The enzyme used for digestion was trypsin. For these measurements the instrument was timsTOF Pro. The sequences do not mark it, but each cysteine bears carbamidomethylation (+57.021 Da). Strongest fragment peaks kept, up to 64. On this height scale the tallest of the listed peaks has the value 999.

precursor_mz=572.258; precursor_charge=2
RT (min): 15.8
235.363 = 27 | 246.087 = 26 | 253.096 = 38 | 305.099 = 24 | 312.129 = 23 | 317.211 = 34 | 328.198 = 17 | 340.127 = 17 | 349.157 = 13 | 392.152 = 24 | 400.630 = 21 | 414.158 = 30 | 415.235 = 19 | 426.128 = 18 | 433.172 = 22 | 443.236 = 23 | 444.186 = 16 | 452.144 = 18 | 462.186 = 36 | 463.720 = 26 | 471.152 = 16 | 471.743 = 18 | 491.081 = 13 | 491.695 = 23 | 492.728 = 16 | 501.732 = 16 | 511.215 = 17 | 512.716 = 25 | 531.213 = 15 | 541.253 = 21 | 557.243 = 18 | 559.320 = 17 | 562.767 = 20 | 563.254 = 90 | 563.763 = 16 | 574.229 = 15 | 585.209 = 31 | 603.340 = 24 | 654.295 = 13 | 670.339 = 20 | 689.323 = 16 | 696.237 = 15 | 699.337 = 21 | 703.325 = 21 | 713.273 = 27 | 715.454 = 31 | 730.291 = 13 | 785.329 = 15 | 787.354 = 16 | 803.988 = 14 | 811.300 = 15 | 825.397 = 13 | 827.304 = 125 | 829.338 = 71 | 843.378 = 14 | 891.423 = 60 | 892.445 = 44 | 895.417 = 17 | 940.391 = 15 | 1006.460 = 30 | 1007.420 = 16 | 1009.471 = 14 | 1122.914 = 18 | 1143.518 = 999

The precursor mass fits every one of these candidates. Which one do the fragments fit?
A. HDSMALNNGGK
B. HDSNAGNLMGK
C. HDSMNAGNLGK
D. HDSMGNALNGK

Option C, HDSMNAGNLGK. Matches among the b and y ions: 5 for A, 5 for B, 10 for C and 6 for D.

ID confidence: good, 90%
Assignments: 559.32 (y6), 891.42 (y9), 1006.46 (y10), 253.10 (b2), 340.13 (b3), 585.21 (b5), 713.27 (b7), 827.30 (b8), 414.16 (b8^2), 940.39 (b9), 696.24 (b7-NH3), 462.19 (b9-NH3^2), 312.13 (a3), 563.25 (p-H2O^2), 1143.52 (p)